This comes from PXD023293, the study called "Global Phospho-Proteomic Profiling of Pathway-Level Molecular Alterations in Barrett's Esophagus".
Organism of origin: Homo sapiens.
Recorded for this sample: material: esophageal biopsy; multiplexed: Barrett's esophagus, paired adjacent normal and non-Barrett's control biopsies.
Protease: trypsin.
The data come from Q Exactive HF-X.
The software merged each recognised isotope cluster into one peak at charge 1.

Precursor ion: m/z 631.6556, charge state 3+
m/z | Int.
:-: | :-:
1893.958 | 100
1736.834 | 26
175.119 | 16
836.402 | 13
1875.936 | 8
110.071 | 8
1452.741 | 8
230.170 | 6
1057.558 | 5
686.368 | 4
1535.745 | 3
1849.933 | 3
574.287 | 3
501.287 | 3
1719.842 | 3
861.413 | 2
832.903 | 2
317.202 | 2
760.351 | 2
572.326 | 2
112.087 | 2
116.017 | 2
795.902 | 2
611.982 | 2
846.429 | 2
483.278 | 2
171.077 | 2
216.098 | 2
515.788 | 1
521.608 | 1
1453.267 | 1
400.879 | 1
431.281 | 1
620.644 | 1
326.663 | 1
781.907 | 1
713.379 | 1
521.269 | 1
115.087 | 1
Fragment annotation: 110.071 is imm(H), 112.087 is imm(R-NH3), 175.119 is y1, 230.170 is intact tag, 326.663 is y6(2+), 483.278 is b3-H2O, 501.287 is b3, 572.326 is b4, 686.368 is b5, 836.402 is y8, 1057.558 is b8, 1452.741 is b13
Top candidate: [+229.1629]-EAAANTNRPSPGGHER (strong, 90%)
Monoisotopic mass: 1891.9452 Da
Precursor mass error: -0.1 ppm
Share of listed intensity explained: 28%
Organism: Homo sapiens
Order not fixed by the main ion series: E1-A3, T6-R8, P9-S10, P11-G13, H14-E15